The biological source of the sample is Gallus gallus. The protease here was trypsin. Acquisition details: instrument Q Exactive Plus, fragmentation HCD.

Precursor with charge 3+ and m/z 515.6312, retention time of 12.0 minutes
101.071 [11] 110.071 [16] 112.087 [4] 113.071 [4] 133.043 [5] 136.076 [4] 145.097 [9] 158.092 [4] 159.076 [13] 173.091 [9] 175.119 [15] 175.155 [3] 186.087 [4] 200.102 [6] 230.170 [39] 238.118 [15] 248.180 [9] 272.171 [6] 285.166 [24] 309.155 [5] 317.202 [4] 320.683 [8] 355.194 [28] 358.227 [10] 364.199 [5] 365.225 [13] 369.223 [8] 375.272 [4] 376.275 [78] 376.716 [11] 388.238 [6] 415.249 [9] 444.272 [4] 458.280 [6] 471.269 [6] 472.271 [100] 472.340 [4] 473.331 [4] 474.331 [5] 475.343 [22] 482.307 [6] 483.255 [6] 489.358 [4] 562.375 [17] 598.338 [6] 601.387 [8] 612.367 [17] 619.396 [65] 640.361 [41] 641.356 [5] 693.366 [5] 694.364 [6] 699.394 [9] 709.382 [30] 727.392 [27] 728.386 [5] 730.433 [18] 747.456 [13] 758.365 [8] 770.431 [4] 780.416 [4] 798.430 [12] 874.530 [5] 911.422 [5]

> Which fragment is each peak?
y1 376.28 | y2 475.34 | y3 562.38 | y4 619.40 | y5 747.46 | b2 358.23 | b3 415.25 | b4 472.27 | b6 640.36 | b7 727.39 | b8 798.43 | y4-H2O 601.39 | y5-NH3 730.43 | y5-H2O++ 365.23 | b7-H2O 709.38 | b8-H2O 780.42 | a6 612.37 | a7 699.39 | a8 770.43 | QG-CO internal 158.09 | AS internal 159.08 | QG internal 186.09 | AQ internal 200.10 | Q immonium 101.07 | tag ion 230.17

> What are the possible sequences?
  (+229.16)-GAGGPASAQGSVK(+229.16): high, 99%

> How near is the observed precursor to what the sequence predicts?
Taking 515.6314 as the calculated m/z, the error equals -0.4 ppm.

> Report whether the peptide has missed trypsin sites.
No site was missed.

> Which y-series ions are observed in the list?
y1, y2, y3, y4 and y5.

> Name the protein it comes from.
Mediator of RNA polymerase II transcription subunit 13 (MED13, A0A8V1AC60), residues 1047 to 1059.